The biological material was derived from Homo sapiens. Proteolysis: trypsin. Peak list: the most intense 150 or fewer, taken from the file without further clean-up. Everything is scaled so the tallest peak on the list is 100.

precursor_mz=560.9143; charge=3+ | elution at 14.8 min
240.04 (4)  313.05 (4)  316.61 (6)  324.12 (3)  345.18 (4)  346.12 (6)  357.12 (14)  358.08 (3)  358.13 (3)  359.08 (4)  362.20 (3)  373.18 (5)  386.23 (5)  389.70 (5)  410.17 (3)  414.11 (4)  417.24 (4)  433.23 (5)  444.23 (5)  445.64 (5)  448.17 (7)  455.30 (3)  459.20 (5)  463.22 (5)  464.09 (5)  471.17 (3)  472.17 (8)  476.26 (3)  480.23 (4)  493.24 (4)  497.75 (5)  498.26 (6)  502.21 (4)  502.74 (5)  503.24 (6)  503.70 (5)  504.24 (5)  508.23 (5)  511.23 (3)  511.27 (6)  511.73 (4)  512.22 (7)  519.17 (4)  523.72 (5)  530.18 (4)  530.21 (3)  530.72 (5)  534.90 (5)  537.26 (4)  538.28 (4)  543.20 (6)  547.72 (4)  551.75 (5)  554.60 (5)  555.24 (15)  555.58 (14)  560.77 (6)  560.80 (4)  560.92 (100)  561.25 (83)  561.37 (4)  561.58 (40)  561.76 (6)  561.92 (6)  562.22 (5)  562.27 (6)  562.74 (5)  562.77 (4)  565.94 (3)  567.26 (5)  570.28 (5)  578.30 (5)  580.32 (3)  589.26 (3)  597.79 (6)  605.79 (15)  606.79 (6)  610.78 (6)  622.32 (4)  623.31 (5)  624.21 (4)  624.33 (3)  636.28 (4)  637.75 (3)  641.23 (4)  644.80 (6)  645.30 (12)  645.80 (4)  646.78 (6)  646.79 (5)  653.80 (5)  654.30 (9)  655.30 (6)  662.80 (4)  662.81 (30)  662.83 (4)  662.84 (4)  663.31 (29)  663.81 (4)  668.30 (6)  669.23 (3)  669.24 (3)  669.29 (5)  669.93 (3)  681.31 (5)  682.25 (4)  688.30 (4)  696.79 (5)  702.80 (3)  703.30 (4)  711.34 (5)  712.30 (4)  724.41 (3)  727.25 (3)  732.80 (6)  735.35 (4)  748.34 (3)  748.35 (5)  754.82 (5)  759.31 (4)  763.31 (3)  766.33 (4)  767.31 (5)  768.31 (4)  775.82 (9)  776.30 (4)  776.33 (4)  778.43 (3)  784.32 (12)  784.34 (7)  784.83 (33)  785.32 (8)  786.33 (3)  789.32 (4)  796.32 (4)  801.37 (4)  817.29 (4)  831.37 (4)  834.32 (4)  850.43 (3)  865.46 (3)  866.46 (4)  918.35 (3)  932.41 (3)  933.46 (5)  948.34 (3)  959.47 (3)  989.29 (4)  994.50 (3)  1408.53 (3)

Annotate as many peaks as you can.
345.18 is y3-17, 346.12 is internal-SEE, 357.12 is b2, 358.13 is b2 iso1, 362.20 is y3, 373.18 is internal-ESR, 433.23 is y7^2, 471.17 is b3, 497.75 is y8^2, 530.21 is b8^2, 555.24 is prec-17^3, 555.58 is prec-17^3 iso1, 560.92 is prec^3, 561.25 is prec^3 iso1, 605.79 is y10^2, 622.32 is y5, 653.80 is y11-18^2, 654.30 is y11-17^2, 662.81 is y11^2, 669.23 is b5-18, 759.31 is b12-17^2, 775.82 is y12-17^2, 776.33 is y12-17^2 iso1, 778.43 is y6, 784.32 is y12^2, 865.46 is y7, 994.50 is y8

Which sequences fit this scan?
LY[+79.9663]NSEESRPYTNK - 0.99